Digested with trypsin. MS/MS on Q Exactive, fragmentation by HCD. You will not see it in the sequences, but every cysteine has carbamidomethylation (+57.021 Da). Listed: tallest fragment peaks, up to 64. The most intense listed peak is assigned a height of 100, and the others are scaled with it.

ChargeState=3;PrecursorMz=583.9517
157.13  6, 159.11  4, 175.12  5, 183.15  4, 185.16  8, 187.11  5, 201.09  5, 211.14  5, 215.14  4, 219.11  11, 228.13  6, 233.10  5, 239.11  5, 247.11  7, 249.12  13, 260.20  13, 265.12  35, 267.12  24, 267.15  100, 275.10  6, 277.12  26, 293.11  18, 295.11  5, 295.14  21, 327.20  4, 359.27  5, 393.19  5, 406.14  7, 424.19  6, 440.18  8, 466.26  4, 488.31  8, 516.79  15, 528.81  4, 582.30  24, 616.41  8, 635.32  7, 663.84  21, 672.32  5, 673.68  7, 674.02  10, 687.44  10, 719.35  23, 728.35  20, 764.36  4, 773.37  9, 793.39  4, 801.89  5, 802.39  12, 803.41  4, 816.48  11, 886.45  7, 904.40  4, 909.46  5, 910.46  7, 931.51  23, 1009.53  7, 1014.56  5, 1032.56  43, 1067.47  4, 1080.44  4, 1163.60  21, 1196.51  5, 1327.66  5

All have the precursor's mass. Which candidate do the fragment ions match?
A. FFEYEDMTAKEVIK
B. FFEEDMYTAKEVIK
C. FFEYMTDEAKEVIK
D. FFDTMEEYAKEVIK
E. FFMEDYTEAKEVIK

Final answer: C, FFEYMTDEAKEVIK. The counts of b and y ions that match are 12 for A, 10 for B, 17 for C, 8 for D and 9 for E.

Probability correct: 99%
Ions assigned: y2 (260.20), y3 (359.27), y4 (488.31), y5 (616.41), y6 (687.44), y7 (816.48), y8 (931.51), y8^2 (466.26), y9 (1032.56), y9^2 (516.79), y10 (1163.60), y10^2 (582.30), y11^2 (663.84), y12^2 (728.35), y13^2 (801.89), b2 (295.14), b3 (424.19), y9-H2O (1014.56), y12-H2O^2 (719.35), a2 (267.15), int(EA) (201.09), int(MT) (233.10), int(FE-CO) (249.12), int(EY-CO) (265.12), int(YM-CO) (267.12), int(EY-H2O) (275.10), int(FE) (277.12), int(EY) (293.11), int(YM) (295.11), int(FEY) (440.18)